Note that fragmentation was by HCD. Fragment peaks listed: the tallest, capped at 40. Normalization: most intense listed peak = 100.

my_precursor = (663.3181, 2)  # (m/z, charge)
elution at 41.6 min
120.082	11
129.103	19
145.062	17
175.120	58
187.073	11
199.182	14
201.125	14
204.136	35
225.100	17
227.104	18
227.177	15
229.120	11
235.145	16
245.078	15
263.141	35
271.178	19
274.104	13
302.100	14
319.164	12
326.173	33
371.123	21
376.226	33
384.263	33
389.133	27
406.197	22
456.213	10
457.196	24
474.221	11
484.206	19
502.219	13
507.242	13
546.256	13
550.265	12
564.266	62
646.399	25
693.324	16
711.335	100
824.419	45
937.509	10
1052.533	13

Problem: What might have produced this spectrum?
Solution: SGEDLLFGTSDGK
Confidence in the match: 0.99

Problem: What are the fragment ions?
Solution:
* 120.08 = Imm-F
* 129.10 = y1-H2O
* 145.06 = b2
* 187.07 = internal-GE
* 199.18 = internal-LL-CO
* 201.13 = internal-DL-CO
* 204.14 = y2
* 227.18 = internal-LL
* 229.12 = internal-DL
* 245.08 = internal-ED
* 274.10 = b3
* 302.10 = internal-GED
* 319.16 = y3
* 371.12 = b4-H2O
* 389.13 = b4
* 406.20 = y4
* 474.22 = a5
* 484.21 = b5-H2O
* 502.22 = b5
* 507.24 = y5
* 546.26 = y6-H2O
* 564.27 = y6
* 693.32 = y7-H2O
* 711.34 = y7
* 824.42 = y8
* 937.51 = y9
* 1052.53 = y10

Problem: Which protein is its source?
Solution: BBSome complex member BBS7 (BBS7, Q8IWZ6), residues 203 to 215.

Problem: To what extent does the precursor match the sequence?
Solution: The m/z should be 663.3146 in theory, so the error is +5.3 ppm.